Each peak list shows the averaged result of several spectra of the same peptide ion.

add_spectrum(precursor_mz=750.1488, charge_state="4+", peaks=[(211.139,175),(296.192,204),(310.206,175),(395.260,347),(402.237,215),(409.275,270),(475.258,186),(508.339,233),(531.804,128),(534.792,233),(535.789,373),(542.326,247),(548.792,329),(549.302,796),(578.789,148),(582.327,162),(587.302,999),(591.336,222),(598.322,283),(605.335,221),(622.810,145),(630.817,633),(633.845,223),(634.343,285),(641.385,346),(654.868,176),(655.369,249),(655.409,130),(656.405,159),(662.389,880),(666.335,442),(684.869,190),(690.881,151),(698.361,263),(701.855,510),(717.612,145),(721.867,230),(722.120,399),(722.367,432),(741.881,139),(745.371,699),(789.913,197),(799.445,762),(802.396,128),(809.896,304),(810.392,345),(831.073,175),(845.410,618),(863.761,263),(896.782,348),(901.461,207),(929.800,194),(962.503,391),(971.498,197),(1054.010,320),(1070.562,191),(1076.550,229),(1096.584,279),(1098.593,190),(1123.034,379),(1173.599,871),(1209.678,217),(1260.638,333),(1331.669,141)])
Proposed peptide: LPVVVFVHGGGFVAESAASPNYHLFLNR
Match confidence: 0.99
Chemical formula: C141H209N37O36
Explained peaks:
m/z 402.237: y3+
m/z 549.302: y4+
m/z 662.389: y5+
m/z 799.445: y6+
m/z 962.503: y7+
m/z 1076.550: y8+
m/z 1173.599: y9+
m/z 587.302: y9++
m/z 1260.638: y10+
m/z 630.817: y10++
m/z 1331.669: y11+
m/z 666.335: y11++
m/z 701.855: y12++
m/z 745.371: y13++
m/z 809.896: y14++
m/z 845.410: y15++
m/z 1054.010: y20++
m/z 863.761: y24+++
m/z 896.782: y25+++
m/z 929.800: y26+++
m/z 721.867: y27++++
m/z 211.139: b2+
m/z 310.206: b3+
m/z 409.275: b4+
m/z 508.339: b5+
m/z 655.409: b6+
m/z 531.804: b11++
m/z 1209.678: b12+
m/z 605.335: b12++
m/z 654.868: b13++
m/z 578.789: y9-NH3++
m/z 296.192: int. PVV
m/z 395.260: int. PVVV
m/z 542.326: int. PVVVF
m/z 641.385: int. PVVVFV
m/z 655.369: b13++ isotope
m/z 722.120: y27++++ isotope
m/z 722.367: y27++++ 2nd isotope
m/z 810.392: y14++ isotope

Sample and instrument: The sample analysed here came from Zea mays. Which fragmentation method? CID.